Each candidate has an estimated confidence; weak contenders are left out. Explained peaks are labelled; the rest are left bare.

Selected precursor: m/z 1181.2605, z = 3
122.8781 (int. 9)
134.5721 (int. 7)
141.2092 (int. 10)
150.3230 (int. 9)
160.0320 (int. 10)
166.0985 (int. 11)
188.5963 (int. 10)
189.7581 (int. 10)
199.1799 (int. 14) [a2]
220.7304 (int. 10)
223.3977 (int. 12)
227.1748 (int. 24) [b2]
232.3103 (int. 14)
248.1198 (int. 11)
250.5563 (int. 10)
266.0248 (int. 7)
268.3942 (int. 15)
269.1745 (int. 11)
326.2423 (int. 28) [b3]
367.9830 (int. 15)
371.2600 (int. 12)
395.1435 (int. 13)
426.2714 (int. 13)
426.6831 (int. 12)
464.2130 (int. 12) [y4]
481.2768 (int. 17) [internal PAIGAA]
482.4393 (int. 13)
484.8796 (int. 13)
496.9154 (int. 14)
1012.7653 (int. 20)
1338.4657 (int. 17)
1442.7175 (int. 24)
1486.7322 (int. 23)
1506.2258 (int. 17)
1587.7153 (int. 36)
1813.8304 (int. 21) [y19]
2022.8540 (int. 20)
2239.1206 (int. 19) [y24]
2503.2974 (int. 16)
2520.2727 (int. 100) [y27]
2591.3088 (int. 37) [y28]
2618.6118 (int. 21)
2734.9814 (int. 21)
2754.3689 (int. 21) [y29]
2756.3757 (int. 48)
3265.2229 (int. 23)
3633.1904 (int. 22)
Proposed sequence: LIVMDSEYAPAIGAAILGAVSGGAHNSINDAVDAMK
Estimated confidence: about even
Neutral mass: 3540.760 Da

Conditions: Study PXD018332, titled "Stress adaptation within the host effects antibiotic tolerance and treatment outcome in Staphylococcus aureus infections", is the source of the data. The biological source of the sample is Staphylococcus aureus. Insoluble protein fraction digested with trypsin by microwave-assisted digestion (60°C, 30 min), dried, dissolved in 0.1% formic acid; nanoAcquity UPLC coupled to Q Exactive, HCD fragmentation. Sample details: extract: insoluble protein fraction, trypsin digest. Proteins were digested with trypsin. Acquisition was done on Q Exactive.